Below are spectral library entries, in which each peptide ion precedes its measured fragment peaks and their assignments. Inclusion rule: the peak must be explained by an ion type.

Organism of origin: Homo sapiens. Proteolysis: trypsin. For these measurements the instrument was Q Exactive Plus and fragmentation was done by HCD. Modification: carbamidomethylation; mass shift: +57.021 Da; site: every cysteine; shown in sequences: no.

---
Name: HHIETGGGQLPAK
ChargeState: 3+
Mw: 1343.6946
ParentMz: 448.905
mz_values: [101.071,102.055,110.071,115.050,129.102,130.086,147.113,158.092,159.076,186.087,201.123,218.150,243.108,259.127,275.125,300.647,309.653,315.202,329.158,366.673,370.198,388.210,428.286,517.249,613.365,670.389,727.411,828.452]
intensity_values: [10,37,45,13,50,23,54,9,12,12,100,16,12,20,75,17,9,100,13,8,33,24,22,22,14,22,31,11]
label: ["Q immonium","E immonium","H immonium","int GG","y1-H2O","y1-NH3","y1","int GQ-CO","int TG","int GQ","y2-NH3","y2","int GGQ","b4^2","b2","b5-H2O^2","b5^2","y3","b6-H2O^2","b7^2","b3-H2O","b3","y4","b4","y6","y7","y8","y9"]
Conf.: confident, 99%

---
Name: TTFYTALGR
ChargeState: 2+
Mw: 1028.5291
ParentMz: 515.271
mz_values: [74.060,86.097,120.081,136.075,175.107,175.119,185.091,203.102,232.140,283.145,311.137,332.158,416.260,517.309,680.372,827.441]
intensity_values: [11,100,60,19,30,6,13,21,5,8,2,9,11,27,27,29]
label: ["a1","L/I immonium","F immonium","Y immonium","a2","y1","b2-H2O","b2","y2","int FY-CO","int FY","b3-H2O","y4","y5","y6","y7"]
Conf.: confident, 99%

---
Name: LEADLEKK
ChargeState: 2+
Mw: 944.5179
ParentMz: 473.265
mz_values: [84.081,86.097,88.040,102.055,129.102,130.086,147.112,215.139,243.133,275.207,391.696,429.196,517.337,632.356,703.399,782.385,832.438]
intensity_values: [20,100,10,8,30,8,22,54,22,12,10,7,6,5,29,3,13]
label: ["K-NH3 immonium","L/I immonium","D immonium","E immonium","y1-H2O","y1-NH3","y1","a2","b2","y2","b7-NH3^2","b4","y4","y5","y6","b7-NH3","y7"]
Conf.: confident, 99%